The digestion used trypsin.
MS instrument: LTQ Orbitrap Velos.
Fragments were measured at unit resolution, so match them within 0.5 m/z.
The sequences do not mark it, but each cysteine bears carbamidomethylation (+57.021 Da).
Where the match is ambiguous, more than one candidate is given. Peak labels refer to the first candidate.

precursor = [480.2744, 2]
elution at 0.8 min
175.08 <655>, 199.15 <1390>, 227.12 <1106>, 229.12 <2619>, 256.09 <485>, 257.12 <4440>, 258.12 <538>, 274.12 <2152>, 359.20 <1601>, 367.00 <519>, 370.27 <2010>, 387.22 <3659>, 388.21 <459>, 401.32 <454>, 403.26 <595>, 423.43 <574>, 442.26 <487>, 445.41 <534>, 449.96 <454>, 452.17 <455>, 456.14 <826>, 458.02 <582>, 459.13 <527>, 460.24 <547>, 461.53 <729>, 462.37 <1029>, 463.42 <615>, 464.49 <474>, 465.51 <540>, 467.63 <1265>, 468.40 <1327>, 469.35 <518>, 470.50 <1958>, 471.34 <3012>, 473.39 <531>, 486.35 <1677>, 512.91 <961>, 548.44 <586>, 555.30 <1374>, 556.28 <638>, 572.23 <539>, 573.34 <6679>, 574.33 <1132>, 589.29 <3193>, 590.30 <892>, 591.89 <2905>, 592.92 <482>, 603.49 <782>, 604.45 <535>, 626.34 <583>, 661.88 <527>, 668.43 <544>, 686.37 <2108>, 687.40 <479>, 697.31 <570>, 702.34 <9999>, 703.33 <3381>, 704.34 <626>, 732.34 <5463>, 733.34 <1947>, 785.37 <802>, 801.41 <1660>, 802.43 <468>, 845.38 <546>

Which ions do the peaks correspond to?
175.08 (y1 +R); 387.22 (y3 +LV); 486.35 (y4 +V); 573.34 (y5 +S); 801.41 (y7 +DI); 401.32 (y7++); 785.37 (b8); 257.12 (y2-NH3); 370.27 (y3-NH3); 256.09 (b3-H2O); 456.14 (b5-H2O); 359.20 (a4); 274.12 (b3 or y2); 555.30 (b6-H2O or y5-H2O); 686.37 (b7 or y6); 471.34 (precursor-H2O++); 388.21 (y3 iso1); 574.33 (y5 iso1); 802.43 (y7 iso1)

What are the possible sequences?
1. ASDISVLVR, 0.90